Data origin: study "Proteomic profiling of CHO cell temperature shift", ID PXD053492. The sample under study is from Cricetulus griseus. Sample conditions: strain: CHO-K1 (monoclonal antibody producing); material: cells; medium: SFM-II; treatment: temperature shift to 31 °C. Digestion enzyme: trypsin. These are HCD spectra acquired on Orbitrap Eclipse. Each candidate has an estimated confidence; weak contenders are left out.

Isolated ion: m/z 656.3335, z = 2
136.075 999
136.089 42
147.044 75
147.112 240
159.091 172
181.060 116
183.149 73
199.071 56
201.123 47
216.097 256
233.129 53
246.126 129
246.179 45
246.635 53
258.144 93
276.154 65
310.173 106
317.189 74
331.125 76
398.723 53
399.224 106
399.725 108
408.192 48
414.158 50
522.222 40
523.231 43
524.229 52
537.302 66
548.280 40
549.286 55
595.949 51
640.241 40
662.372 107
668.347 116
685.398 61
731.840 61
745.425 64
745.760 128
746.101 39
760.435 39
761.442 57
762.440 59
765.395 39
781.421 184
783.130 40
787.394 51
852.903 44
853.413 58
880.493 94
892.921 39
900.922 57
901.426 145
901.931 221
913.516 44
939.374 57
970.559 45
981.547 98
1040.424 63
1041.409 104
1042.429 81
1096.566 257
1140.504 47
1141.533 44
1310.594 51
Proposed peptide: SQDTVLMNLYK (confidence 0.99)
Formula: C57H94N14O19S; Monoisotopic mass: 1310.6540 Da; Matched intensity: 43%; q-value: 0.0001
Annotation:
136.075,Y immonium
147.112,y1+
199.071,b2-NH3+
201.123,int TV
216.097,b2+
310.173,y2+
331.125,b3+
414.158,b4-H2O+
537.302,y4+
668.347,y5+
781.421,y6+
880.493,y7+
981.547,y8+
1096.566,y9+